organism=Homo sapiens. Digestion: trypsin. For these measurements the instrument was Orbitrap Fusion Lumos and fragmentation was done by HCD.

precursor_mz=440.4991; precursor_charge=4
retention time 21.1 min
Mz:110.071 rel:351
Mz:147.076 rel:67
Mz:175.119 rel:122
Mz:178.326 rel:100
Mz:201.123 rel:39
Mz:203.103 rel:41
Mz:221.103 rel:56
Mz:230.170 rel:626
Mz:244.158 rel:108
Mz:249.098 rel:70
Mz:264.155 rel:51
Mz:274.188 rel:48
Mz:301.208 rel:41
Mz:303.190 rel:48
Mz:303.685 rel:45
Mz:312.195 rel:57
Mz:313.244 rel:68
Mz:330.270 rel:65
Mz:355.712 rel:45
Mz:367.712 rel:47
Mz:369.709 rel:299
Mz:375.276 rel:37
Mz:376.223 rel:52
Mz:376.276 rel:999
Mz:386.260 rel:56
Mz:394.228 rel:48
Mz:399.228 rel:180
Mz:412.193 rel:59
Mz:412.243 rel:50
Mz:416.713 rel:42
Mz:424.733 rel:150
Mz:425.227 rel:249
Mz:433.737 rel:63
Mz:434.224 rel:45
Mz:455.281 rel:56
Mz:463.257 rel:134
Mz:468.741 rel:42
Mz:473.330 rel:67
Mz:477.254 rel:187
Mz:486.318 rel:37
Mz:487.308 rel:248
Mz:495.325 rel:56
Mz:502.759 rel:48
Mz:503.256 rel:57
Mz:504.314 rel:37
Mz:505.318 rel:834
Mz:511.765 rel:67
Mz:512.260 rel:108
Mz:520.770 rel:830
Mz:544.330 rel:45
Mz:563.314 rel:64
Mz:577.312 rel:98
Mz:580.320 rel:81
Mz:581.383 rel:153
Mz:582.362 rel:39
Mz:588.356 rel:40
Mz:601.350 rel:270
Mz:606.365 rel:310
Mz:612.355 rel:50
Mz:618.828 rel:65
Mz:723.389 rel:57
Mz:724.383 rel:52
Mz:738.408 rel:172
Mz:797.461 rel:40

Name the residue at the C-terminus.
That is lysine (K).

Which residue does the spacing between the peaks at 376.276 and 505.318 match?
A difference of 129.042 is observed; it matches glutamate (E), residue mass 129.043.

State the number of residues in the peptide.
11 residues long.

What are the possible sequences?
SSQHK(tmt)QDLTEK(tmt) (99%)

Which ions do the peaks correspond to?
imm H 110.071 | a2 147.076 | cleaved tag 230.170 | y2-H2O 2+ 244.158 | y3 2+ 303.685 | y1 376.276 | b5 2+ 399.228 | b6 2+ 463.257 | y2-H2O 487.308 | int HK(tmt) 495.325 | y2 505.318 | b7-H2O 2+ 511.765 | b7-NH3 2+ 512.260 | b7 2+ 520.770 | b8 2+ 577.312 | y3-H2O 588.356 | int K(tmt)QD 601.350 | y3 606.365 | b9-H2O 2+ 618.828 | int HK(tmt)QD 738.408

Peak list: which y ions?
y1, y2 and y3.

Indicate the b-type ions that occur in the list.
b5, b6, b7 and b8.

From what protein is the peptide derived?
Cytoskeleton-associated protein 4 (CKAP4, Q07065), residues 178 to 188.

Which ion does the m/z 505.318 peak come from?
The ion y2 accounts for m/z 505.318: the last 2 residues (EK), charge 1+.